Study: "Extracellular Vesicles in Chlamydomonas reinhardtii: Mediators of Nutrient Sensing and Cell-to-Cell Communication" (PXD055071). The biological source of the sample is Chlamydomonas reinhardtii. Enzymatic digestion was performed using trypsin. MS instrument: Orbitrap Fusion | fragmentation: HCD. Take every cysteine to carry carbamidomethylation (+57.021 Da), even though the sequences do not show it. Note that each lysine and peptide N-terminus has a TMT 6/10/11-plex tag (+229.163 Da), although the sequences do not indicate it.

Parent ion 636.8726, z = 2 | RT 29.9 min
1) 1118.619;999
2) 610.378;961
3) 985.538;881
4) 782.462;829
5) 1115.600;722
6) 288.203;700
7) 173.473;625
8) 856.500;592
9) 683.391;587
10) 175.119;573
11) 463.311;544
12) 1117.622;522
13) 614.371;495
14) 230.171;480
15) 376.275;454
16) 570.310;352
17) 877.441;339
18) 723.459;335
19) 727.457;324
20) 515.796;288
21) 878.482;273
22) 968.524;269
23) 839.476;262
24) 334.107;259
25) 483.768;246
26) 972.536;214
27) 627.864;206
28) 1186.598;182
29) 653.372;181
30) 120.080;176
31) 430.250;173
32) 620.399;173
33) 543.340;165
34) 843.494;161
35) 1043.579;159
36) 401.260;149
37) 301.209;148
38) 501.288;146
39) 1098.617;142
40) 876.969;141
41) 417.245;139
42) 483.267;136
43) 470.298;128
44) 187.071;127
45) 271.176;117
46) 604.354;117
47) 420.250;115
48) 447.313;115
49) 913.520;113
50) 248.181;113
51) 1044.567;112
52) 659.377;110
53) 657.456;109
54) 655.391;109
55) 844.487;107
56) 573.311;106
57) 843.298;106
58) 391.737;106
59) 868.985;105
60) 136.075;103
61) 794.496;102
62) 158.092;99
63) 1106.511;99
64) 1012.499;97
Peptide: AEALLEELR
Certainty: 99%
Modifications: only the fixed ones
Chemical formula: C53[13C]4H98N13[15N]O18
Precursor error: +1.4 ppm
Cleavages seen: 8 of 8
From protein: oligopeptidase A (CHLRE_13g572900v5, A0A2K3CZT0)
Position in protein: 380-388
Protein's organism: Chlamydomonas reinhardtii
Measured neutral mass: 1271.731 Da
Stretches of unproven order: none
Fragment annotation:
158.092 y1-NH3
175.119 y1
230.171 intact tag
271.176 y2-NH3
288.203 y2
301.209 b1
417.245 y3
430.250 b2
501.288 b3
614.371 b4
627.864 p-H2O^2+
659.377 y5
727.457 b5
843.494 y7
856.500 b6
972.536 y8
985.538 b7
1098.617 b8